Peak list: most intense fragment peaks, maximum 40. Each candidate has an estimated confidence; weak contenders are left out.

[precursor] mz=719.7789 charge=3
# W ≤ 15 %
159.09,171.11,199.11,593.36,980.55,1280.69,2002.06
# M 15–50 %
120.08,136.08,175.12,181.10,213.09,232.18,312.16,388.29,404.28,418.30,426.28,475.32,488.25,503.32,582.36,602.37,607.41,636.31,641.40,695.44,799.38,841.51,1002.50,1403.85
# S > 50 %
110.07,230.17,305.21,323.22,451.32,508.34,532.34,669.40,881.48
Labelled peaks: y1 +K(+304.21) (451.32), y2 +G (508.34), y3 +V (607.41), y5 +SF (841.51), b3++ +(+304.21)-K(+304.21)GG (426.28), b5++ +PG (503.32), b7++ +PT (602.37), b9 +LS (1403.85), b7-H2O++ (593.36), imm. F (120.08), cleaved tag (305.21)
Top hit: (+304.21)-K(+304.21)GGPGPTLSFVGK(+304.21)
Match confidence: 99%
Next best: none
Modified residues: a TMTpro tag on the N-terminus, a TMTpro tag on K1 and a TMTpro tag on K13
Formula: C81[13C]21H168N18[15N]6O25
Theoretical neutral mass: 2156.3139 Da
Precursor mass error: +0.4 ppm
Intensity explained: 29%
Backbone bonds with an ion: 8 of 12
Taxon: Mus musculus
Measured neutral mass: 2156.315 Da
Stretches of unproven order: K1-G3, P4-G5, P6-T7

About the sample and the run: Species: Mus musculus. Proteolysis: trypsin. Mass spectrometer used: Orbitrap Fusion Lumos.